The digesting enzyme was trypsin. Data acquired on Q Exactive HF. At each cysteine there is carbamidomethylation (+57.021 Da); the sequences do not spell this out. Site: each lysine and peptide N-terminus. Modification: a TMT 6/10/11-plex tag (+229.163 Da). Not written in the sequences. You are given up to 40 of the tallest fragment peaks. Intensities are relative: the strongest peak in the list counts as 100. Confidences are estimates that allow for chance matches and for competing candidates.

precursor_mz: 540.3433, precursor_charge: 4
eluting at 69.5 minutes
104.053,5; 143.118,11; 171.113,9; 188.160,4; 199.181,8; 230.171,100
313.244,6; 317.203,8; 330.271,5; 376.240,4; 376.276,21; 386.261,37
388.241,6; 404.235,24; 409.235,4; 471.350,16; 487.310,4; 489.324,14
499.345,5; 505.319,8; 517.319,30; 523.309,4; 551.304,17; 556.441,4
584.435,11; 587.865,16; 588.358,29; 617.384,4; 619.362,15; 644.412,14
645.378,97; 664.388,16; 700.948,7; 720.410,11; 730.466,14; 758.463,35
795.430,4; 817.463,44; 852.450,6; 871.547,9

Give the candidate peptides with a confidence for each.
SSIAGLLLKPTNEK
Reliability: confident

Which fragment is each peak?
143.12: internal GL-CO | 171.11: internal GL | 230.17: cleaved tag | 317.20: b1 | 376.24: a2 | 376.28: y1 | 404.24: b2 | 409.24: y5^2 | 471.35: internal LK | 487.31: y2-H2O | 489.32: a3 | 505.32: y2 | 517.32: b3 | 584.44: internal LLK | 587.87: y6^2 | 588.36: b4 | 617.38: a5 | 619.36: y3 | 644.41: y7^2 | 645.38: b5 | 700.95: y8^2 | 720.41: y4 | 730.47: a6 | 758.46: b6 | 817.46: y5 | 871.55: b7

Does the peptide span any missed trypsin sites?
No.